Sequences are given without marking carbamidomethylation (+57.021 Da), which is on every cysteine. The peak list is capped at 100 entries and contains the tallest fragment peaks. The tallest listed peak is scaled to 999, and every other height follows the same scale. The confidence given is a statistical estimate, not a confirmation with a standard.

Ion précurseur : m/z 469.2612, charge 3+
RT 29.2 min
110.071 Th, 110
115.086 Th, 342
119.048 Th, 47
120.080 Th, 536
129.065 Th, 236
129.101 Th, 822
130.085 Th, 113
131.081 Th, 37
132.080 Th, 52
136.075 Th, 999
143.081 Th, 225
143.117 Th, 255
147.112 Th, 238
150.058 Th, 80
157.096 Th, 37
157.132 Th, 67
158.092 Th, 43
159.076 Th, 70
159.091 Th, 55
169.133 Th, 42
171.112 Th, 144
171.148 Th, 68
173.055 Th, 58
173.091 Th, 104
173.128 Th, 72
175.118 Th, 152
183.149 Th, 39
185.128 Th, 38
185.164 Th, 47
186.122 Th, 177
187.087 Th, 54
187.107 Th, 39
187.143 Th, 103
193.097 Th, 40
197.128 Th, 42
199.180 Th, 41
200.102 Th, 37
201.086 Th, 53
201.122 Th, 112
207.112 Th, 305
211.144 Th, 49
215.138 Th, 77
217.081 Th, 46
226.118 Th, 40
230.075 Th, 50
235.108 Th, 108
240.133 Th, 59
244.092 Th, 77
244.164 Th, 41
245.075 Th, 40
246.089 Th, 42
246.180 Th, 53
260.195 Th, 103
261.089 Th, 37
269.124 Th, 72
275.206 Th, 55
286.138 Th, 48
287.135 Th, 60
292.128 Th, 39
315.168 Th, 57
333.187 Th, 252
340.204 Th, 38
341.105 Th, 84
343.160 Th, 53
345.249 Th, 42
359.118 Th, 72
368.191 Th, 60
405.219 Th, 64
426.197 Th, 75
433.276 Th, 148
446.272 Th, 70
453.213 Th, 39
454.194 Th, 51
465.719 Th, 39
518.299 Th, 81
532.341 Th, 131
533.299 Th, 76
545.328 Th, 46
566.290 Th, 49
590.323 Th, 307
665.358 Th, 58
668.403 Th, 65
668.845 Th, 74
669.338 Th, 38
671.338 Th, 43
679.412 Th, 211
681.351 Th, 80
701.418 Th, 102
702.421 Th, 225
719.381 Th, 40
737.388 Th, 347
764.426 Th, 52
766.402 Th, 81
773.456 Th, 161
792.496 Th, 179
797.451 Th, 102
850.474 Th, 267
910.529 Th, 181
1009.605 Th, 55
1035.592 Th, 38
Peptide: AAEGGDILFVGTKK (0.98)
Modified residues: none | Formula: C63H104N16O20 | Monoisotopic mass: 1404.7613 Da | Explained intensity: 27% | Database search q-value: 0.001 | Stretches of unproven order: E3-I7, G11-T12
Fragment ions:
- 147.112: y1+
- 275.206: y2+
- 433.276: y4+
- 532.341: y5+
- 679.412: y6+
- 340.204: y6++
- 792.496: y7+
- 143.081: b2+
- 129.101: y1-H2O+
- 130.085: y1-NH3+
- 115.086: a2+
- 120.080: imm F

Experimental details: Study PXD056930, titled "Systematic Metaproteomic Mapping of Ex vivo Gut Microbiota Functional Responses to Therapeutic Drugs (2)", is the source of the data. The sample: organism: human gut metagenome; material: feces (ex vivo cultured gut microbiota). The protein sample was treated with trypsin for digestion. Run on Orbitrap Exploris 480, fragmented with HCD.